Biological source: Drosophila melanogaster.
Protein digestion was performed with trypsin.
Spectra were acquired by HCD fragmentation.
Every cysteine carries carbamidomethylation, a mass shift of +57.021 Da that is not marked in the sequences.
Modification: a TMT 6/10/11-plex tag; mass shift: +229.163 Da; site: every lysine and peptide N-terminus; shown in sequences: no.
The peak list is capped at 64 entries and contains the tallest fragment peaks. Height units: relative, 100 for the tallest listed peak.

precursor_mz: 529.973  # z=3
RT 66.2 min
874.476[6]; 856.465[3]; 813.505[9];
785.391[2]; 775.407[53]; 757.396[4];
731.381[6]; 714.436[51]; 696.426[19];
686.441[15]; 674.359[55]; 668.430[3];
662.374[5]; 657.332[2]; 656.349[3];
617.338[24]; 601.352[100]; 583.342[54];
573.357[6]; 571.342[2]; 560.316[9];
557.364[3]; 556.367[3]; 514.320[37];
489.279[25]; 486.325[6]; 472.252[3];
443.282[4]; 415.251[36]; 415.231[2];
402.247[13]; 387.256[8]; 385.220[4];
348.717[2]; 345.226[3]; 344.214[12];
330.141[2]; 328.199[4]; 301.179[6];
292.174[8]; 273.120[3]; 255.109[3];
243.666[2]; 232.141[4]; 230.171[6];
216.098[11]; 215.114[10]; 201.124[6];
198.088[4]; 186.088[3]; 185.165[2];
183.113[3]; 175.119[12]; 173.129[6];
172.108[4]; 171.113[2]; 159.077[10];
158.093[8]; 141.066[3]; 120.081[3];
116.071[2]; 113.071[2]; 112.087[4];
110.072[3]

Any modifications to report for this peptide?
Negative.

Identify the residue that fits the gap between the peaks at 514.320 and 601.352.
The gap equals 87.032 and corresponds to serine (S), which has a residue mass of 87.032.

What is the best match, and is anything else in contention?
NAVSLVTGGASGLGR
Certainty: 0.99

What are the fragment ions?
mz,ion
175.119,y1
232.141,y2
345.226,y3
402.247,y4
489.279,y5
560.316,y6
617.338,y7
674.359,y8
775.407,y9
874.476,y10
344.214,b1
415.251,b2
514.320,b3
601.352,b4
714.436,b5
813.505,b6
158.093,y1-NH3
215.114,y2-NH3
328.199,y3-NH3
385.220,y4-NH3
472.252,y5-NH3
656.349,y8-H2O
657.332,y8-NH3
757.396,y9-H2O
856.465,y10-H2O
583.342,b4-H2O
696.426,b5-H2O
387.256,a2
486.325,a3
573.357,a4
686.441,a5
141.066,TG-H2O internal
159.077,TG internal
171.113,AV internal
173.129,SL-CO internal
183.113,SL-H2O internal
186.088,GGA internal
198.088,TGG-H2O internal
201.124,SL internal
216.098,TGG internal
273.120,GGAS internal
112.087,imm(R-NH3)
230.171,intact tag

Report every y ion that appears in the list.
y1, y2, y3, y4, y5, y6, y7, y8, y9 and y10.